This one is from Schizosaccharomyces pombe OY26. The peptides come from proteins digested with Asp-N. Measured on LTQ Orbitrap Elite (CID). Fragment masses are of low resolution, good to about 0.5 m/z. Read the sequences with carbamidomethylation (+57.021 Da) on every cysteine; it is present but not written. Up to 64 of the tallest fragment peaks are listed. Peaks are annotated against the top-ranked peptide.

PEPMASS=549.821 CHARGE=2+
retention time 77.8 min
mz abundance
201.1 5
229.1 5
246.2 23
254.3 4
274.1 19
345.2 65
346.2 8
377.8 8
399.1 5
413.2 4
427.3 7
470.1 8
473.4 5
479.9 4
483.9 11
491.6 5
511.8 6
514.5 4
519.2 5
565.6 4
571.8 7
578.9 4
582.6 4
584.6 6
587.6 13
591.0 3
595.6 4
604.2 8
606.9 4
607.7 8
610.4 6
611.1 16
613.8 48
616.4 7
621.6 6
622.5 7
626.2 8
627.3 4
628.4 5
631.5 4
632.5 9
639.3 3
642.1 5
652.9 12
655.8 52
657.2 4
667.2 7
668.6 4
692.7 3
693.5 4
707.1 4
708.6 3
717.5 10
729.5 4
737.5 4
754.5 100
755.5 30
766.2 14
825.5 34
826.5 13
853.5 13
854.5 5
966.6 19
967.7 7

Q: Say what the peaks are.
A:
473.4 → y4
754.5 → y7
825.5 → y8
413.2 → y8++
470.1 → y9++
274.1 → b2
853.5 → b8
966.6 → b9
483.9 → b9++
246.2 → y2 or a2
345.2 → y3 or b3
377.8 → y7++ or b7++
755.5 → y7 M+1
826.5 → y8 M+1
854.5 → b8 M+1
967.7 → b9 M+1

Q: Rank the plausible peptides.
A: CLAPLAKVIN
Reliability: near certain, 99%
Lower-ranked matches: none

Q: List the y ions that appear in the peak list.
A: y4, y7, y8 and y9.

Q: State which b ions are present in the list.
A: b2, b8 and b9.

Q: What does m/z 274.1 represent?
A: m/z 274.1: b2, the first 2 residues (CL), charge 1+.

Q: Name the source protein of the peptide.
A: Glyceraldehyde-3-phosphate dehydrogenase 2 (gpd3, O43026), residues 156 to 165 (not unique: other genes encoding it, 1).